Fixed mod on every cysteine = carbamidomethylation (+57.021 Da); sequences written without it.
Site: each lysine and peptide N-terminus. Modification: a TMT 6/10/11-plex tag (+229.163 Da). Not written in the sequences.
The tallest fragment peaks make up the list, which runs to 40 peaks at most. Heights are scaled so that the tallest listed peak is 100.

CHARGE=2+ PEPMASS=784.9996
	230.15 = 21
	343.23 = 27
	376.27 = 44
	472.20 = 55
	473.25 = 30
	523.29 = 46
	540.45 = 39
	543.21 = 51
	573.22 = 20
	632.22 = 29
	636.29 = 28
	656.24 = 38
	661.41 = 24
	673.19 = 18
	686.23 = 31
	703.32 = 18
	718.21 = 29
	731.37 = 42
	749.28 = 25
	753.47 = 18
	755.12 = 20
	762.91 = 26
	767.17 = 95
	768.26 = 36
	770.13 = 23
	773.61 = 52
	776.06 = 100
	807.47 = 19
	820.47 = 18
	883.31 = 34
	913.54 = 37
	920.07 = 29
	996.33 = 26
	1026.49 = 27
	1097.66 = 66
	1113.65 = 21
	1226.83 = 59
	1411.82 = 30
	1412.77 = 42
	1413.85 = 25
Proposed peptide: LEALQVLTLLAR
Certainty: high
Formula: C69[13C]4H130N17[15N]O19 | Cleavages seen: 6 of 11 | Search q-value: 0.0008 | Source protein: HEAT repeat-containing protein 6 (HEATR6, Q6AI08) | Residues: 689-700 | Organism: Homo sapiens | Neutral mass: 1567.985 Da | Order not fixed by the main ion series: Q5-V6, T8-R12
What each peak is:
573.22	y5
686.23	y6
913.54	y8
1026.49	y9
1097.66	y10
1226.83	y11
343.23	b1
543.21	b3
656.24	b4
883.31	b6
996.33	b7
472.20	y4 or b2
776.06	precursor-18^2

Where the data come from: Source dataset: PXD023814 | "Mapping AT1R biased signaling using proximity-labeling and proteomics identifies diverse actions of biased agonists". Derived from Homo sapiens. Experimental condition: material: cells (streptavidin-enriched proximity-labeled proteins); genotype: doxycycline-inducible AT1R-APEX overexpression; extract: biotin-streptavidin enrichment; method: TMT multiplexed labeling, Orbitrap. The protein sample was treated with trypsin for digestion. Method used for fragmentation: CID. Fragment tolerance: 0.5 m/z.